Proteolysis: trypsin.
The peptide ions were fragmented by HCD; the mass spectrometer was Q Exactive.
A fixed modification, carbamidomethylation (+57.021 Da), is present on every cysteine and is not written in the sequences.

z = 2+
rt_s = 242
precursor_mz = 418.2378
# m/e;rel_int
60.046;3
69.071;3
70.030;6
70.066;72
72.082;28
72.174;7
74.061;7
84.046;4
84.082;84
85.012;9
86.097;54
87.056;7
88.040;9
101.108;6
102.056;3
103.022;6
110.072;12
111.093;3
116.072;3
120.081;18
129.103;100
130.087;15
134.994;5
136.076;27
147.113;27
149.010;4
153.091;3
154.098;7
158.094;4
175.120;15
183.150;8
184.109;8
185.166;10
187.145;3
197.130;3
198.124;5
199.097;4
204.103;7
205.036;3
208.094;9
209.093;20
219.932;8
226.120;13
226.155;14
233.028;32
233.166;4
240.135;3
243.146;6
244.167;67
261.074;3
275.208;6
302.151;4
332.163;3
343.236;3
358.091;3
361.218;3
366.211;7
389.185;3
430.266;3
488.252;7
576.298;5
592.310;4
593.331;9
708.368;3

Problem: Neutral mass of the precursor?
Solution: In daltons, 834.461, from (m/z − 1.00728) × 2.

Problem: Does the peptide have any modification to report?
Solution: No, there is none to report.

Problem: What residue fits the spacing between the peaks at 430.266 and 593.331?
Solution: The spacing comes out at 163.065. That corresponds to tyrosine (Y), residue mass 163.063.

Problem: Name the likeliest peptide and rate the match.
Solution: NKYSVPK
Reliability: very high

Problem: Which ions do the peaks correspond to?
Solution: 129.103: y1-H2O | 84.082: imm. K-NH3 | 70.066: imm. P | 244.167: y2 | 72.082: imm. V | 147.113: y1 | 136.076: imm. Y | 130.087: y1-NH3 | 226.155: y2-H2O | 226.120: b2-NH3 | 593.331: y5 | 87.056: a1 | 101.108: imm. K | 243.146: b2 | 592.310: b5 | 430.266: y4 | 361.218: y6^2 | 389.185: b3-NH3 | 60.046: imm. S | 343.236: y3

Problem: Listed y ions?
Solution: y1, y2, y3, y4, y5 and y6.

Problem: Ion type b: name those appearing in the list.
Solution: b2 and b5.

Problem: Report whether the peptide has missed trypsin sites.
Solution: Missed cleavages: 1; C-terminal to K2.

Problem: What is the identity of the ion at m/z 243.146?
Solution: The ion b2 accounts for m/z 243.146: the first 2 residues (NK), charge 1+.